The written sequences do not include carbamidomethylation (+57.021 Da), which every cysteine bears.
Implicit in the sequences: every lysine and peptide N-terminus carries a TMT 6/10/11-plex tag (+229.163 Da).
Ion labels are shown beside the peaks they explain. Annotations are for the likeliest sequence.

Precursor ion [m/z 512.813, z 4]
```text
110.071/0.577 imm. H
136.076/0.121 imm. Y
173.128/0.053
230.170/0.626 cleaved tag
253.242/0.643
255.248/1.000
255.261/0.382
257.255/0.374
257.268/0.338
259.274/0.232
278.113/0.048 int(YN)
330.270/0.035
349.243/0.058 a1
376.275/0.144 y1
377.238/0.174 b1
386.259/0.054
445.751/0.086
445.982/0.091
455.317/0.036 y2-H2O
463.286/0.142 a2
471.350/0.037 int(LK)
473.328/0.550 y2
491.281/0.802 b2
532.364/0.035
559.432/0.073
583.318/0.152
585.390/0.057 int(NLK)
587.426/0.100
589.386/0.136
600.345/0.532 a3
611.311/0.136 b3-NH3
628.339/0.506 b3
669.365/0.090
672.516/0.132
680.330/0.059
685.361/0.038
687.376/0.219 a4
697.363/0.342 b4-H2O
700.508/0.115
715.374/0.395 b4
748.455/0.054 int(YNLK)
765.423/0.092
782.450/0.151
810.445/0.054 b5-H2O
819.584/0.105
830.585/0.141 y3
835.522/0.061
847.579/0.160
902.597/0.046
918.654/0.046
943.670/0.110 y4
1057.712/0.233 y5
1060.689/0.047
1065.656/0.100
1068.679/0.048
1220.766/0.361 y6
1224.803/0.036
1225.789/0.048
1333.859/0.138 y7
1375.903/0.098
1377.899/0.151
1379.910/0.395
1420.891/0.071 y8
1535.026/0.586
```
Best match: FNHSLYNLKPK (prob. 0.99)
Chemical formula: C88[13C]12H157N20[15N]3O22 | Calculated monoisotopic mass: 2047.2187 Da | Stretches of unproven order: none

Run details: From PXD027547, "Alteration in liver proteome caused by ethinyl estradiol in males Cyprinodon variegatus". Sample from Cyprinodon variegatus. Sample details: run type: fraction series; material: liver; sex: male; TMT mix: 5 ethinyl estradiol 100 ng/L pools and 5 solvent control (DMSO) pools; time: 7 days exposure. Proteolysis: trypsin. What were the spectra measured on? LTQ Orbitrap Elite.